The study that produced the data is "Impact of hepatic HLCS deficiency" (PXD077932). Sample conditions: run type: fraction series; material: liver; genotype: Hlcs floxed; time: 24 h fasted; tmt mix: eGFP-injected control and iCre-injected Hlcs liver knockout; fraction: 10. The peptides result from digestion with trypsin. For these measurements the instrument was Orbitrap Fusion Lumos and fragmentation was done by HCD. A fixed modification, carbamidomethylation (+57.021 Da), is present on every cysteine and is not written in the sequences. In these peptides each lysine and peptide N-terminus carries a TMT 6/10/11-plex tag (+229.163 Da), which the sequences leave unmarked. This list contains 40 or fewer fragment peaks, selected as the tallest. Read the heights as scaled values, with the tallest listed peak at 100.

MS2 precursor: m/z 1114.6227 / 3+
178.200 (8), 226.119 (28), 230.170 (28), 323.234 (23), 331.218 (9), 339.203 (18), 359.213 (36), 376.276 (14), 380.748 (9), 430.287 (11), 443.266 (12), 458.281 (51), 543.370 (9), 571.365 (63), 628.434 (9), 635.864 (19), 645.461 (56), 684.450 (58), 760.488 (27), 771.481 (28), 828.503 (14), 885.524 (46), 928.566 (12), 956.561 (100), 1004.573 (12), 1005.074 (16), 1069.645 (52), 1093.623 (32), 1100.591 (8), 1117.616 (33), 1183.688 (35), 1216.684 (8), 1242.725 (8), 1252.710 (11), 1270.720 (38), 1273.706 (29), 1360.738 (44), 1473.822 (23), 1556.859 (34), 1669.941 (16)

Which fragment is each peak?
226.119 [int. PQ], 230.170 [whole tag], 323.234 [y3^2+], 331.218 [a1], 339.203 [int. PQL], 359.213 [b1], 376.276 [y1], 380.748 [y4^2+], 430.287 [a2], 458.281 [b2], 543.370 [a3], 571.365 [b3], 628.434 [y3-17], 645.461 [y3], 684.450 [b4], 760.488 [y4], 771.481 [b5], 828.503 [b6], 885.524 [b7], 928.566 [a8], 956.561 [b8], 1069.645 [b9], 1100.591 [y8-17], 1117.616 [y8], 1183.688 [b10], 1216.684 [y9], 1242.725 [a11], 1252.710 [b11-18], 1270.720 [b11], 1273.706 [y10], 1360.738 [y11], 1473.822 [y12], 1556.859 [y13-64], 1669.941 [y14-64]

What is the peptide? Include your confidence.
EVILSGGAINSPQLLM(+15.99)LSGVGNADDLRK
Assignment confidence: firm, 99%

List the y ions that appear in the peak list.
y1, y3, y4, y8, y9, y10, y11 and y12.

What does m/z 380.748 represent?
The peak at m/z 380.748 is y4^2+: the last 4 residues (DLRK), charge 2+.

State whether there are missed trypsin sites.
Yes: after R27 (1 in all).